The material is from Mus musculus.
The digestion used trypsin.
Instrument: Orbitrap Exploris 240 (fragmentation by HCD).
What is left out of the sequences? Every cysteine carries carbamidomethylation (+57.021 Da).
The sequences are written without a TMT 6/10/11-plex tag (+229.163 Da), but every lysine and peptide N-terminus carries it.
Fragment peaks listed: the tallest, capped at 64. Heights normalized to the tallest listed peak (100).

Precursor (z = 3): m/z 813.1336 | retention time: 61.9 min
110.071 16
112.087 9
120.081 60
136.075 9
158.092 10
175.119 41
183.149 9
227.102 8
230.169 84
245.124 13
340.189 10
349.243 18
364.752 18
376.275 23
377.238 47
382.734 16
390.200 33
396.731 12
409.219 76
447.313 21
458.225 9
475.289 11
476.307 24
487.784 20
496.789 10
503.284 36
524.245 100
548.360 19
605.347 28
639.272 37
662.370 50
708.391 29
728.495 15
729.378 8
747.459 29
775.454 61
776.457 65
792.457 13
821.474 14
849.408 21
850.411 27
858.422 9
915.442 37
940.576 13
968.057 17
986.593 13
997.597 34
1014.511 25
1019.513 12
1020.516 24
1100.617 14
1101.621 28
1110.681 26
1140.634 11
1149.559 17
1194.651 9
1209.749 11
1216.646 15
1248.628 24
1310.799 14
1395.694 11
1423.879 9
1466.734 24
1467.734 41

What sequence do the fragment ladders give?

The precursor at m/z 813.1336, charge 3+, has a neutral mass of 2436.379 Da.

With water plus a proton (19.018) as the starting point, the y ladder from the C-terminus reads:
y1 175.119: +156.101 = R
y(n) 728.495: +553.376 = a stretch that the mass alone does not identify
y(n) 940.576: +212.081 = possibly D + P
y(n) 997.597: +57.021 = G
y(n) 1110.681: +113.084 = L/I
y(n) 1209.749: +99.068 = V
y(n) 1310.799: +101.050 = T
y(n) 1423.879: +113.080 = L/I
From the last y ion to the whole peptide (MH+): 1013.51 = a stretch that the mass alone does not identify

The b-ion series, read from the N-terminus, with a start of 1.007 (one proton):
b1 390.200: +389.193 = C(+57.02) with the terminal +229.16
b2 503.284: +113.084 = L/I
b4 729.378: +226.094 = possibly E + P
b5 858.422: +129.044 = E
b6 915.442: +57.020 = G
b7 1014.511: +99.069 = V

These steps get as far as CL{226.094}EGVLTVLG{212.081}{553.376}R, leaving the gaps open. I and L are not distinguished.

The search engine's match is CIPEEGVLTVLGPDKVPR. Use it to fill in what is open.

PE accounts for the 226.094 gap (calc. 226.095).
PD accounts for the 212.081 gap (calc. 212.080).
K[+229.1629]VP accounts for the 553.376 gap (calc. 553.379).
The whole peptide comes to 2436.382 Da, against 2436.379 measured.

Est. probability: 99%
Annotated peaks:
112.09 R-NH3 immonium
158.09 y1-NH3
175.12 y1
230.17 tag ion
364.75 y4 2+
390.20 b1
475.29 a2
503.28 b2
728.50 y4
729.38 b4
858.42 b5
915.44 b6
940.58 y6
968.06 y16 2+
997.60 y7
1014.51 b7
1110.68 y8
1209.75 y9
1310.80 y10
1423.88 y11